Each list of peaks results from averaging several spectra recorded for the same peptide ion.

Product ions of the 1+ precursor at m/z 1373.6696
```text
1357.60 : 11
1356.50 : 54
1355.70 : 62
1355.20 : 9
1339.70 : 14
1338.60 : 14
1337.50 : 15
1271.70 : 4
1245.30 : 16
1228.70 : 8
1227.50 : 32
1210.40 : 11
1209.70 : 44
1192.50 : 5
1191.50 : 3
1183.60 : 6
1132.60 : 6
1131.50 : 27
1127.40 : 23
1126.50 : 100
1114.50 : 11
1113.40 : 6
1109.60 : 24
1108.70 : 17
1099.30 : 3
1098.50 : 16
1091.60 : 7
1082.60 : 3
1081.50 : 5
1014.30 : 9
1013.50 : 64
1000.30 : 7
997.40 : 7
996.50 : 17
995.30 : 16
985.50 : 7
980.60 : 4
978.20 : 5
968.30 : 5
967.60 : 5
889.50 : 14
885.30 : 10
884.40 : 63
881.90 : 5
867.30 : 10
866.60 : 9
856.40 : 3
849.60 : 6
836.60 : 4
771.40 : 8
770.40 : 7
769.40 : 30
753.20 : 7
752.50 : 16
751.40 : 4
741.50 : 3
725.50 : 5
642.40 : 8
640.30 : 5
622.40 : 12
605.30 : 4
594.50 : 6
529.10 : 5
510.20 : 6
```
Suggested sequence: LENQHFDEITK
Confidence in the match: 99%
Could also be: nothing close
PTMs: none | Monoisotopic mass: 1372.6623 Da | Intensity explained: 58% | Protein match: Cytochrome bo(3) ubiquinol oxidase subunit 1 (cyoB, P0ABI8) | Species: Escherichia coli
Annotated peaks:
y6+: 752.50
y7+: 889.50
y9+: 1131.50
b5+: 622.40
b6+: 769.40
b7+: 884.40
b8+: 1013.50
b9+: 1126.50
b10+: 1227.50
y9-NH3+: 1114.50
b6-H2O+: 751.40
b10-H2O+: 1209.70
a9+: 1098.50
prec-H2O+: 1355.70
b6+ isotope: 770.40
b7+ isotope: 885.30
b9+ isotope: 1127.40
y9+ isotope: 1132.60
b10+ isotope: 1228.70

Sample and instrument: The sample analysed here came from Escherichia coli. Tandem mass spectra were obtained by CID. Fragment m/z values are accurate only to about 0.5.